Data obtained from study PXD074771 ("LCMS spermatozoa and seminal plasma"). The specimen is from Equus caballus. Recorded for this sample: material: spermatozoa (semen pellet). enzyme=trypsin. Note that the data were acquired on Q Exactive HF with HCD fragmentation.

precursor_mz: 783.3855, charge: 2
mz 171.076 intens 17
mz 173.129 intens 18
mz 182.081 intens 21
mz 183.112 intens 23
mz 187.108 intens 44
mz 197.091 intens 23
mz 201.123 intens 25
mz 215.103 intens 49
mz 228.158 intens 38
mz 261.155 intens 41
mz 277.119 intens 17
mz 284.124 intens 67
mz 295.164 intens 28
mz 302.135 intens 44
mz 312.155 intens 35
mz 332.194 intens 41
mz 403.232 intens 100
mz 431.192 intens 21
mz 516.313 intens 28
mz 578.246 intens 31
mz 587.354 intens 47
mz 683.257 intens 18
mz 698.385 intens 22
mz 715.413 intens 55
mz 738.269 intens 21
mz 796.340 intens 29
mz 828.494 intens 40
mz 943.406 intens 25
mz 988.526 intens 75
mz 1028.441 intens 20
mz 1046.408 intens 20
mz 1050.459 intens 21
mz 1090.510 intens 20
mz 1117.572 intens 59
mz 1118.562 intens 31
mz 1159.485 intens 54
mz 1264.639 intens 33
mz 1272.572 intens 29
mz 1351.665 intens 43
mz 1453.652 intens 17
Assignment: [+26.0157]-TSSFEC[+57.0215]IQAIAANK [leaning]
Precursor neutral mass: 1564.756 Da
Annotated peaks: a2 (187.11), b2-H2O (197.09), b2 (215.10), y2 (261.16), internal FE (277.12), b3-H2O (284.12), b3 (302.14), y3 (332.19), y4 (403.23), b4-H2O (431.19), y5 (516.31), b5 (578.25), y6 (587.35), y7-NH3 (698.39), y7 (715.41), b6 (738.27), y8 (828.49), y9 (988.53), b9 (1050.46), y10 (1117.57), y11 (1264.64), y12 (1351.67)